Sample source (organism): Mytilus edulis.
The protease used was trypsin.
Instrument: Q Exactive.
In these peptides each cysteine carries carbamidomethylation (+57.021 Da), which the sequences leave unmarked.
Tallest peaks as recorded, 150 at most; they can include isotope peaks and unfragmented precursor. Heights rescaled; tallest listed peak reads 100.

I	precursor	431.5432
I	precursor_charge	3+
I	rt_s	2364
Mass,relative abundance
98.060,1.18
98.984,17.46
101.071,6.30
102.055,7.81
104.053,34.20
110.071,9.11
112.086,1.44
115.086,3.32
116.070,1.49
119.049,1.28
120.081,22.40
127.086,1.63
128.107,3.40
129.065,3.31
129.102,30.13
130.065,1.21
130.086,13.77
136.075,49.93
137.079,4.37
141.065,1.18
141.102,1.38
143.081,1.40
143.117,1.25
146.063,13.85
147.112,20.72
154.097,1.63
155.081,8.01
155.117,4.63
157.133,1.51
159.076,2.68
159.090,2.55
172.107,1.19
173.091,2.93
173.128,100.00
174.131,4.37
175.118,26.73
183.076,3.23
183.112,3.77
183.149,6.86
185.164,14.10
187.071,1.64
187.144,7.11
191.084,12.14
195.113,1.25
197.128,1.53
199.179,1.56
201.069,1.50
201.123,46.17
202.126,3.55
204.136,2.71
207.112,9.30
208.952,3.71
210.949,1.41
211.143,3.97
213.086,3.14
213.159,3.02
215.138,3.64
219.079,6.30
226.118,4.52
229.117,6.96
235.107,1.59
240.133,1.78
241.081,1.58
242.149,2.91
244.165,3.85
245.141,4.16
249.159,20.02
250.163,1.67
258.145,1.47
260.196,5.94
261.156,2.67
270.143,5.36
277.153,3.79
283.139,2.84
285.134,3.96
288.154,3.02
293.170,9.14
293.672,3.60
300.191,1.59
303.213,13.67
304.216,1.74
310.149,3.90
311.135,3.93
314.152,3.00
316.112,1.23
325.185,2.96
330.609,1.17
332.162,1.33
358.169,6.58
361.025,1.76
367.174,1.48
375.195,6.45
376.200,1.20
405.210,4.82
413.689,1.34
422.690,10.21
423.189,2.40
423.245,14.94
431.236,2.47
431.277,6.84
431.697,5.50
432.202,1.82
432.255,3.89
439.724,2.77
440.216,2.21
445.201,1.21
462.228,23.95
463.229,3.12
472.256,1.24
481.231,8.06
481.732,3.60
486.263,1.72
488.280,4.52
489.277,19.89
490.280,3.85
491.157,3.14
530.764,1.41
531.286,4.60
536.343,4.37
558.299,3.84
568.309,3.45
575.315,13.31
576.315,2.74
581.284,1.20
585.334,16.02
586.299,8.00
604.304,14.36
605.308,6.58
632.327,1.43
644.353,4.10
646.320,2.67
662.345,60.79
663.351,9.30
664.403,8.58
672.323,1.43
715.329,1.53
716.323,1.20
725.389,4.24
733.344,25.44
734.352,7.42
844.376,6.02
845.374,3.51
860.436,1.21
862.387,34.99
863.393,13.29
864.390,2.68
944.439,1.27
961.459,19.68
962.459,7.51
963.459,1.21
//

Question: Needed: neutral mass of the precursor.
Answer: It is 1291.608 Da, since (m/z − 1.00728) × 3 gives that value.

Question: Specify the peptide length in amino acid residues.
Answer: Residue count: 11.

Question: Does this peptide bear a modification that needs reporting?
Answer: No, none.

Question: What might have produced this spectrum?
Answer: {"MSLVEEDGEKR": 0.99}

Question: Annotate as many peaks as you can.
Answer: 175.12 = y1 | 303.21 = y2 | 489.28 = y4 | 245.14 = y4^2 | 604.30 = y5 | 733.34 = y6 | 367.17 = y6^2 | 862.39 = y7 | 961.46 = y8 | 481.23 = y8^2 | 581.28 = y10^2 | 219.08 = b2 | 332.16 = b3 | 472.26 = y4-17 | 586.30 = y5-18 | 715.33 = y6-18 | 716.32 = y6-17 | 358.17 = y6-18^2 | 844.38 = y7-18 | 422.69 = y7-18^2 | 944.44 = y8-17 | 201.07 = b2-18 | 314.15 = b3-18 | 191.08 = a2 | 300.19 = internal-SLV | 102.06 = E immonium | 104.05 = M immonium | 112.09 = R-17 immonium | 304.22 = y2 iso1 | 423.19 = y7-18^2 iso1 | 481.73 = y8^2 iso1 | 490.28 = y4 iso1 | 605.31 = y5 iso1 | 734.35 = y6 iso1 | 845.37 = y7-18 iso1 | 863.39 = y7 iso1 | 864.39 = y7 iso2 | 962.46 = y8 iso1 | 963.46 = y8 iso2